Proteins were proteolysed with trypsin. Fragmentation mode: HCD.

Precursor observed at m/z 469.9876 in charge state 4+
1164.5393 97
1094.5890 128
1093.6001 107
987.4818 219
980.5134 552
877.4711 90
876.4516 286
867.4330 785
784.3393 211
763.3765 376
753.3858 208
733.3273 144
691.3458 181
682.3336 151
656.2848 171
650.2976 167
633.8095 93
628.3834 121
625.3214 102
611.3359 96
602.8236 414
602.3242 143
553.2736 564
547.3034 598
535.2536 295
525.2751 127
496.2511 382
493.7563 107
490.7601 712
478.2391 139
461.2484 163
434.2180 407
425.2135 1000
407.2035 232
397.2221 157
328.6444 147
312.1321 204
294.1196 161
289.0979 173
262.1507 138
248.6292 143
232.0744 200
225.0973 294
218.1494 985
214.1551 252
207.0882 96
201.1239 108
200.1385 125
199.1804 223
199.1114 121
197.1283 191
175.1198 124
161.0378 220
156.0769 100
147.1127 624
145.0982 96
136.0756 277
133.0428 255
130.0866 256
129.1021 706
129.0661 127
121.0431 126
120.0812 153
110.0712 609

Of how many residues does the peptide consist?
The peptide is 17 residues long.

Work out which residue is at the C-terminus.
K, that is, lysine.

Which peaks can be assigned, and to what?
- Imm-H, 110.0712
- int(AG), 129.0661
- y1-H2O, 129.1021
- y1-NH3, 130.0866
- int(GC-CO), 133.0428
- Imm-Y, 136.0756
- y1, 147.1127
- int(GC), 161.0378
- y2-H2O, 200.1385
- y2-NH3, 201.1239
- b2-H2O, 207.0882
- y2, 218.1494
- b2, 225.0973
- int(CQ), 232.0744
- b5²⁺, 248.6292
- int(GCQ), 289.0979
- b3-H2O, 294.1196
- b3, 312.1321
- b7²⁺, 328.6444
- a4, 397.2221
- b4-H2O, 407.2035
- b4, 425.2135
- y4, 434.2180
- b5-H2O, 478.2391
- y8²⁺, 490.7601
- b5, 496.2511
- a6, 525.2751
- y9²⁺, 547.3034
- b6, 553.2736
- y10-H2O²⁺, 602.3242
- y10-NH3²⁺, 602.8236
- y10²⁺, 611.3359
- b7, 656.2848
- y12-H2O²⁺, 682.3336
- y12²⁺, 691.3458
- y6, 753.3858
- b8, 784.3393
- y7, 867.4330
- y8, 980.5134
- y9, 1093.6001

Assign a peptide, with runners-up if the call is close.
- HSSLAGCQIINYRTDAK (very strong)

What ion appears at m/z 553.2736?
Identity of m/z 553.2736: b6 - the first 6 residues (HSSLAG), charge 1+.

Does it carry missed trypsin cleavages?
Missed cleavage count: 1; located after R13.